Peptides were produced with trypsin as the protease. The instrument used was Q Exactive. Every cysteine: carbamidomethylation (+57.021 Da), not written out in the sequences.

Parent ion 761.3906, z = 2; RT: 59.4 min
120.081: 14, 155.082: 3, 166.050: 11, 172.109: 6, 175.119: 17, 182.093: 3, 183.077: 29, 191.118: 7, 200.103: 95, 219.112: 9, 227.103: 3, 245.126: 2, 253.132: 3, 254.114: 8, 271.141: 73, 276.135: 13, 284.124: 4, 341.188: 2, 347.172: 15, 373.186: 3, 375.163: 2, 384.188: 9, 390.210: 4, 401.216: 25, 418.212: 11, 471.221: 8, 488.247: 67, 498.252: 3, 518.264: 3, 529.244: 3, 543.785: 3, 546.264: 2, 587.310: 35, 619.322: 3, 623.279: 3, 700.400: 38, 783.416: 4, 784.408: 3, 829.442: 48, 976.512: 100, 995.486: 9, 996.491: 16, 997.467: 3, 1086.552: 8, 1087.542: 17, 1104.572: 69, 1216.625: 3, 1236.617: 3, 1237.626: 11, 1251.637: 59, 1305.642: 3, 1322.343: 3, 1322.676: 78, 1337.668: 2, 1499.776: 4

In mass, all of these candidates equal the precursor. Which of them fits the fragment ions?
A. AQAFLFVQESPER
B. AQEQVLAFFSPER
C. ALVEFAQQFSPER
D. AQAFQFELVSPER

AQAFQFELVSPER, listed as D.

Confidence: confident, 99%
Fragment ions:
| m/z | ion |
|---|---|
| 120.081 | F immonium |
| 172.109 | a2 |
| 175.119 | y1 |
| 182.093 | b2-H2O |
| 183.077 | b2-NH3 |
| 191.118 | internal AF-CO |
| 200.103 | b2 |
| 219.112 | internal AF |
| 227.103 | internal PE |
| 253.132 | b3-H2O |
| 254.114 | b3-NH3 |
| 271.141 | b3 |
| 276.135 | internal FQ |
| 347.172 | internal QAF |
| 384.188 | y3-NH3 |
| 401.216 | y3 |
| 418.212 | b4 |
| 471.221 | y4-NH3 |
| 488.247 | y4 |
| 518.264 | internal QFEL |
| 529.244 | b5-NH3 |
| 543.785 | y9-H2O++ |
| 546.264 | b5 |
| 587.310 | y5 |
| 700.400 | y6 |
| 829.442 | y7 |
| 976.512 | y8 |
| 1086.552 | y9-H2O |
| 1087.542 | y9-NH3 |
| 1104.572 | y9 |
| 1251.637 | y10 |
| 1305.642 | y11-NH3 |
| 1322.676 | y11 |